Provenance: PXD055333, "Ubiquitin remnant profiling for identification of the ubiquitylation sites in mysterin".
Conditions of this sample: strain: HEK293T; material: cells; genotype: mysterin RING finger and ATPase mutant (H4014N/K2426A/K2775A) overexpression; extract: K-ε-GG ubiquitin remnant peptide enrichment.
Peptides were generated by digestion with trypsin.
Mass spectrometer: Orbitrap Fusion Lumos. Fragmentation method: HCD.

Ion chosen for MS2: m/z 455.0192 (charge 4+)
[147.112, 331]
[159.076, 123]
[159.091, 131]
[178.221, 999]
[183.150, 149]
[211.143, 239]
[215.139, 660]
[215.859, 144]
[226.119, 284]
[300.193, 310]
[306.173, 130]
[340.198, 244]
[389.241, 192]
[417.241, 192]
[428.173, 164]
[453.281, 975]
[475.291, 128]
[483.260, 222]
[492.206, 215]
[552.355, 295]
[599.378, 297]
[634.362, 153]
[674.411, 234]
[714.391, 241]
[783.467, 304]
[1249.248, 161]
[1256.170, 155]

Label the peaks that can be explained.
147.112 (y1 +K), 389.241 (y3 +LE), 599.378 (y5 +PL), 300.193 (y5 2+), 783.467 (y7 +PS), 340.198 (b2 +K[GG]P), 453.281 (b3 +I), 552.355 (b4 +V), 483.260 (int PQKE)

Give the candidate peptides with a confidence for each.
  K[GG]PIVPQKEPSPLLEK | almost certain, 99%

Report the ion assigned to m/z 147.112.
You are looking at y1 at m/z 147.112, which corresponds to the last residue (K), charge 1+.

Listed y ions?
y1, y3, y5 and y7.

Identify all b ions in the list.
b2, b3 and b4.

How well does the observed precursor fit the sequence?
The error is +1.0 ppm, given a calculated m/z of 455.0187.